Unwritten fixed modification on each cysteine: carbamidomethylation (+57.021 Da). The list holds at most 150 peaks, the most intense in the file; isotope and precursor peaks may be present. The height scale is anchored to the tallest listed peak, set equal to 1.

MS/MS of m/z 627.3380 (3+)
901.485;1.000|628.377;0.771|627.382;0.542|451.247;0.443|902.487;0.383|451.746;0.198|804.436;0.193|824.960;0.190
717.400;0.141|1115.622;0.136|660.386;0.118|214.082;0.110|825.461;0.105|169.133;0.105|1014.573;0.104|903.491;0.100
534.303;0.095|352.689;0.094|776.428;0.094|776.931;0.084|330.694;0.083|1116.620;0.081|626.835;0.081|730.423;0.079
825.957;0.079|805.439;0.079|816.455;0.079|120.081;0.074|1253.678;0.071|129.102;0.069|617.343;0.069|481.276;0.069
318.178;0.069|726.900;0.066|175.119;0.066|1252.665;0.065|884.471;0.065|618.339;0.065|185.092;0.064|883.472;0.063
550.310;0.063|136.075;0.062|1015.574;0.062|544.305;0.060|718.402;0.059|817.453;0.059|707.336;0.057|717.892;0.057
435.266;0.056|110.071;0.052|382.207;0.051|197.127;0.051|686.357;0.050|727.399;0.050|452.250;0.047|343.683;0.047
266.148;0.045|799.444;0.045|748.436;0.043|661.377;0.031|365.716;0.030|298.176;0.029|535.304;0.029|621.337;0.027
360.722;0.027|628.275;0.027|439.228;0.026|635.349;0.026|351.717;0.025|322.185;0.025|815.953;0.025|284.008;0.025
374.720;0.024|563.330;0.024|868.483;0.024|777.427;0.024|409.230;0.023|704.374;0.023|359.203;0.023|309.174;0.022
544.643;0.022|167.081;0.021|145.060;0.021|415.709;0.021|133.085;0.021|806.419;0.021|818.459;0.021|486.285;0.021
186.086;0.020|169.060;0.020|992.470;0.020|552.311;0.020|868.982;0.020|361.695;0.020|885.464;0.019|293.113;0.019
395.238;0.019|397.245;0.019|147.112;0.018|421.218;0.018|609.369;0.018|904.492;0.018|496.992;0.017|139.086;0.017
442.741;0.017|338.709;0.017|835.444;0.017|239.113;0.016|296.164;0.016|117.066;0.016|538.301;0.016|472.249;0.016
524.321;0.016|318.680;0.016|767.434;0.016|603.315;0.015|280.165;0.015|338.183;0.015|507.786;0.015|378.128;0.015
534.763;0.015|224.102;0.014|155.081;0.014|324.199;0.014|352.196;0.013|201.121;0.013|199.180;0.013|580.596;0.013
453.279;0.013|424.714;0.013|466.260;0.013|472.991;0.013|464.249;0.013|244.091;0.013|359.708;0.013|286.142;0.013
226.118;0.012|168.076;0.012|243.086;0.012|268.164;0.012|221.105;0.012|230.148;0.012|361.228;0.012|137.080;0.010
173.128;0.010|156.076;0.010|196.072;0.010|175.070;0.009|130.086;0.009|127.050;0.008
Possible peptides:
1. GSSPVTVHTLPSGPQLFR (99%)
Error: -1.6 ppm
Intensity explained: 62%
Bond coverage: 15 of 17
Taxon: Homo sapiens
Annotated peaks: 110.071: imm H, 117.066: a2, 120.081: imm F, 127.050: b2-H2O, 145.060: b2, 155.081: int. GP, 167.081: int. SP-H2O, 169.133: int. PV-CO, 173.128: int. VT-CO, 175.070: int. SS, 175.119: y1, 185.092: int. SP, 197.127: int. PV, 201.121: int. VT, 214.082: b3-H2O, 221.105: int. HT-H2O, 226.118: int. PQ, 239.113: int. HT, 280.165: int. PVT-H2O, 298.176: int. PVT, 322.185: y2, 330.694: y5++, 338.183: int. TVH, 352.196: int. HTL, 359.203: y6++, 359.708: y6++ iso1, 397.245: int. PVTV, 424.714: b9-H2O++, 435.266: y3, 439.228: int. TVHT, 442.741: y8-NH3++, 451.247: y8++, 451.746: y8++ iso1, 452.250: y8++ iso2, 507.786: y9++, 534.303: int. PVTVH, 535.304: int. PVTVH iso1, 550.310: y15+++, 563.330: y4, 621.337: p-H2O+++, 635.349: int. PVTVHT, 660.386: y5, 717.400: y6, 717.892: y13-H2O++, 718.402: y6 iso1, 726.900: y13++, 727.399: y13++ iso1, 767.434: y14-H2O++, 776.428: y14++, 776.931: y14++ iso1, 777.427: y14++ iso2, 804.436: y7, 805.439: y7 iso1, 815.953: y15-H2O++, 816.455: y15-NH3++, 824.960: y15++, 825.461: y15++ iso1, 825.957: y15++ iso2, 868.483: y16++, 868.982: y16++ iso1, 883.472: y8-H2O, 884.471: y8-NH3, 901.485: y8, 902.487: y8 iso1, 903.491: y8 iso2, 904.492: y8 iso3, 1014.573: y9, 1015.574: y9 iso1, 1115.622: y10, 1116.620: y10 iso1, 1252.665: y11, 1253.678: y11 iso1

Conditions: Sample from Homo sapiens. Fragmented using HCD.